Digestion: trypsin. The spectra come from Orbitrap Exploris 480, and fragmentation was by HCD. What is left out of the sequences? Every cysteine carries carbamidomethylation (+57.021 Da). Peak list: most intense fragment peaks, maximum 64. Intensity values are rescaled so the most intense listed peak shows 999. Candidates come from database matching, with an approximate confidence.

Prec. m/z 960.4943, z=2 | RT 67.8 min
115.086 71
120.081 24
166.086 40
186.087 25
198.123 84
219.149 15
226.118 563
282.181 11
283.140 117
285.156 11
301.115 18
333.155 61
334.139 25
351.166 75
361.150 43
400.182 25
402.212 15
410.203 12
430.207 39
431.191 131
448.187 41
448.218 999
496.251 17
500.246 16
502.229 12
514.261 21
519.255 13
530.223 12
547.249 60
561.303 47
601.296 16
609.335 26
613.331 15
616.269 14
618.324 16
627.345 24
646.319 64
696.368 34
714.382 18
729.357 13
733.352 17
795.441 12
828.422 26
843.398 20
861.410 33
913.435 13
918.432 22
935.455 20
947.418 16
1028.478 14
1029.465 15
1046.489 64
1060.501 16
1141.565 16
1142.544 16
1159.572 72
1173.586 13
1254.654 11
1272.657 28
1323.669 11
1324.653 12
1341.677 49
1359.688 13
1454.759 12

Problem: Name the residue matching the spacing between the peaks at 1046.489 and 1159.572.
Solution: Spacing 113.083 -> leucine or isoleucine (L/I), residue mass 113.084.

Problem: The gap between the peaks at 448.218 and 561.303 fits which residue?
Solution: With a residue mass of 113.084, leucine or isoleucine (L/I) matches the gap of 113.085.

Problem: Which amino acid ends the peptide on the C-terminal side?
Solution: Phenylalanine [F].

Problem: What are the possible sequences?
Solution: VFDGQVSQGQLLSIPQGF
Probability: 99%

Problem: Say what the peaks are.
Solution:
m/z 166.086: y1
m/z 351.166: y3
m/z 448.218: y4
m/z 561.303: y5
m/z 547.249: b5
m/z 646.319: b6
m/z 733.352: b7
m/z 861.410: b8
m/z 918.432: b9
m/z 1046.489: b10
m/z 1159.572: b11
m/z 1272.657: b12
m/z 1359.688: b13
m/z 333.155: y3-H2O
m/z 334.139: y3-NH3
m/z 430.207: y4-H2O
m/z 431.191: y4-NH3
m/z 530.223: b5-NH3
m/z 843.398: b8-H2O
m/z 1028.478: b10-H2O
m/z 1029.465: b10-NH3
m/z 1141.565: b11-H2O
m/z 1142.544: b11-NH3
m/z 1254.654: b12-H2O
m/z 1341.677: b13-H2O
m/z 1454.759: b14-H2O
m/z 219.149: a2
m/z 519.255: a5
m/z 618.324: a6
m/z 186.087: internal-GQ
m/z 198.123: internal-PQ-CO
m/z 226.118: internal-PQ
m/z 283.140: internal-PQG
m/z 285.156: internal-GQV
m/z 301.115: internal-DGQ
m/z 400.182: internal-DGQV
m/z 120.081: imm(F)

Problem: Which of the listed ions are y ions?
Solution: y1, y3, y4 and y5.

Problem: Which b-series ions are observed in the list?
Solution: b5, b6, b7, b8, b9, b10, b11, b12 and b13.